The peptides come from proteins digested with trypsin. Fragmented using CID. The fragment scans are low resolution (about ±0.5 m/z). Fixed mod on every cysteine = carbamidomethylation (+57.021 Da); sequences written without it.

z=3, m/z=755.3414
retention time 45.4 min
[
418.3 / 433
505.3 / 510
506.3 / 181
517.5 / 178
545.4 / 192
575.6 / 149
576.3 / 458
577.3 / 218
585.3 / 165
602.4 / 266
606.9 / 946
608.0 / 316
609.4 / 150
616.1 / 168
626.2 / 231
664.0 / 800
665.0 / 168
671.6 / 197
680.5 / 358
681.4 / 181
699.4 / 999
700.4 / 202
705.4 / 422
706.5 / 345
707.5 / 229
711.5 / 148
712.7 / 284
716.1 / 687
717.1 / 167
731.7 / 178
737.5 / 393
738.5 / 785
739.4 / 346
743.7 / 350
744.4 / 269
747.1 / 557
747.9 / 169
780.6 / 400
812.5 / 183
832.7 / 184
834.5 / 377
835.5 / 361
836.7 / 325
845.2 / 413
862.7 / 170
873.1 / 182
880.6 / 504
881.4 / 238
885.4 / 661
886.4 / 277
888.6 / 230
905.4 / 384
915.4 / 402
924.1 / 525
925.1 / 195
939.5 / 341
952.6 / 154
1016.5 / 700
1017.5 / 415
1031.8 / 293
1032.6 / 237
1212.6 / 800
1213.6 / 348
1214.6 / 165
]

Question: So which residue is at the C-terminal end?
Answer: Arginine [R].

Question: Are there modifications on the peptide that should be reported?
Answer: None to report.

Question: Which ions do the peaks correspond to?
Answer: y4 (418.3), y5 (505.3), y5 isotope (506.3), y10++ (517.5), y6 (576.3), y6 isotope (577.3), b6-NH3 (585.3), b6 (602.4), b12-H2O++ (671.6), b12++ (680.5), y7 (705.4), b13++ (716.1), y20+++ (731.7), b14++ (780.6), y8 (834.5), b15++ (845.2), b16++ (880.6), y16++ (888.6), y9 (905.4), b17++ (924.1), b18++ (952.6), y19++ (1031.8)

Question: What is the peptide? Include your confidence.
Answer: AMNATIKEENEQAEEASGGER
Conf.: confident, 99%
Also possible: none in contention

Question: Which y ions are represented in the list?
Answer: y4, y5, y6, y7, y8, y9, y10, y16, y19 and y20.

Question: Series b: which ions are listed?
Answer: b6, b12, b13, b14, b15, b16, b17 and b18.

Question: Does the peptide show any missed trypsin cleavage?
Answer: 1, C-terminal to K7.

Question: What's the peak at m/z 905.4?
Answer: The ion at m/z 905.4 is y9, corresponding to the last 9 residues (AEEASGGER), charge 1+.